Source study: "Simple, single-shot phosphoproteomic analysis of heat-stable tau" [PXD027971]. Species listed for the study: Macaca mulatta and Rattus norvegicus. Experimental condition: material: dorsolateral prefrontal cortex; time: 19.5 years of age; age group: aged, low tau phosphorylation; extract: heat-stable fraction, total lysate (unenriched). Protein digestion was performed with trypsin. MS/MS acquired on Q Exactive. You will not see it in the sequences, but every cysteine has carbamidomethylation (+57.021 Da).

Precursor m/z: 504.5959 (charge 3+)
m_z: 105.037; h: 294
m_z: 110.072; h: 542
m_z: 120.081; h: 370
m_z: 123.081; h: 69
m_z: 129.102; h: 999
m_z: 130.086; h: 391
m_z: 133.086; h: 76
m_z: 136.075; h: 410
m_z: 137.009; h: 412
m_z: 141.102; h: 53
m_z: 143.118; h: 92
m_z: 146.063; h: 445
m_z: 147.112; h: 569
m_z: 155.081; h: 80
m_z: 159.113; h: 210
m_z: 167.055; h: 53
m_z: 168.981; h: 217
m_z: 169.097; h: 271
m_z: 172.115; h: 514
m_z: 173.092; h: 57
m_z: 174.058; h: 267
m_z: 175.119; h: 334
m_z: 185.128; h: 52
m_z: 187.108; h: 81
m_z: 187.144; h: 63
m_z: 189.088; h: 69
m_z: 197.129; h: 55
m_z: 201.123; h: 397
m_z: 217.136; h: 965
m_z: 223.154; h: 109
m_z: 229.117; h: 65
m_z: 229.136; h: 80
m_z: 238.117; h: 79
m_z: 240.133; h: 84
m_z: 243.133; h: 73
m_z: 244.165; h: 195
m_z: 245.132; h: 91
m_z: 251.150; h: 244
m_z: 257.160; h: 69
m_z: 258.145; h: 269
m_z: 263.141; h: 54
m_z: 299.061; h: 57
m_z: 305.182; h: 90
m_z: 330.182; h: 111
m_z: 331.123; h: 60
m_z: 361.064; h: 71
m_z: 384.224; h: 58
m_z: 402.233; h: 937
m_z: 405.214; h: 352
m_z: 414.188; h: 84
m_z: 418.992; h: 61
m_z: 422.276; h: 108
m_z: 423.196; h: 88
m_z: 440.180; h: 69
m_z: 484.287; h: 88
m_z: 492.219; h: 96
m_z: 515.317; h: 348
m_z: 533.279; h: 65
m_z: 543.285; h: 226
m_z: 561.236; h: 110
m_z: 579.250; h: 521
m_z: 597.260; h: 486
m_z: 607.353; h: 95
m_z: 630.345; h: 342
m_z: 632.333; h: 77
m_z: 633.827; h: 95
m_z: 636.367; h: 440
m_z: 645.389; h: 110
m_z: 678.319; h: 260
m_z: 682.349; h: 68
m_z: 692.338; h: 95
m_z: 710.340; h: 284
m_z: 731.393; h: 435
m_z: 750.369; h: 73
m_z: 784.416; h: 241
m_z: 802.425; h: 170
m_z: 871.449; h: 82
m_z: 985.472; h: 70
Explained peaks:
147.11: y1 +K
305.18: y3 +SA
402.23: y4 +P
515.32: y5 +L
630.35: y6 +D
731.39: y7 +T
802.43: y8 +A
251.15: b2 +HL
423.20: b4 +GD
597.26: b6 +SS
710.34: b7 +L
129.10: y1-H2O
130.09: y1-NH3
201.12: y2-NH3
384.22: y4-H2O
784.42: y8-H2O
492.22: b5-H2O
579.25: b6-H2O
692.34: b7-H2O
223.15: a2
682.35: a7
110.07: imm H
Candidate peptides:
  HLGDSSLATDLPSAK (0.99)
Modified residues: none; Chemical formula: C64H106N18O24; Calculated mass: 1510.7627 Da; Precursor mass error: +2.1 ppm; Bond coverage: 10 of 14; Precursor neutral mass: 1510.766 Da; Order taken from the database: H1-L2, G3-D4, S13-A14